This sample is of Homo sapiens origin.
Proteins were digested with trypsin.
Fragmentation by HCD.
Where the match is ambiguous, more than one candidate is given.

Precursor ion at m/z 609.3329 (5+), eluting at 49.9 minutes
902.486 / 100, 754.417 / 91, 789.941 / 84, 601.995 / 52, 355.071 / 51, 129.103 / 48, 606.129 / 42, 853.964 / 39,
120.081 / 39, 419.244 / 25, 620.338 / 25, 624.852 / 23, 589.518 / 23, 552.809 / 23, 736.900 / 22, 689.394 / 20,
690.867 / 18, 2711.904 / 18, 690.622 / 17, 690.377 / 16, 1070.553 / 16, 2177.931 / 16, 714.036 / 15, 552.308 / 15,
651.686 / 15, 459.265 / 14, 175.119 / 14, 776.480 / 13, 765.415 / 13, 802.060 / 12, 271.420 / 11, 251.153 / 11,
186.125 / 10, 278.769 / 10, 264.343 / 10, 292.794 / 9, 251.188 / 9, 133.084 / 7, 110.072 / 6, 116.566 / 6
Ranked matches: {"VGKLQLHQGMFPQAMKNLRLAFDIMR": 0.90}
PTMs: none; Formula: C136H224N40O33S3; Calculated monoisotopic mass: 3041.6242 Da; From protein: Histone-lysine N-methyltransferase SMYD3 (SMYD3, Q9H7B4); Protein positions: 376-401; Organism: Homo sapiens; Observed mass: 3041.628 Da; Order taken from the database: G2-H7, Q8-F11, M15-K16, N17-D23, I24-M25
Fragment annotation:
902.486: y15++
754.417: y12++
789.941: y13++
601.995: y15+++
129.103: a2
853.964: y14++
120.081: imm(F)
419.244: y3
620.338: b11++
624.852: y10++
589.518: y25^5
175.119: y1
776.480: b7
251.153: int. LH
186.125: int. GK
110.072: imm(H)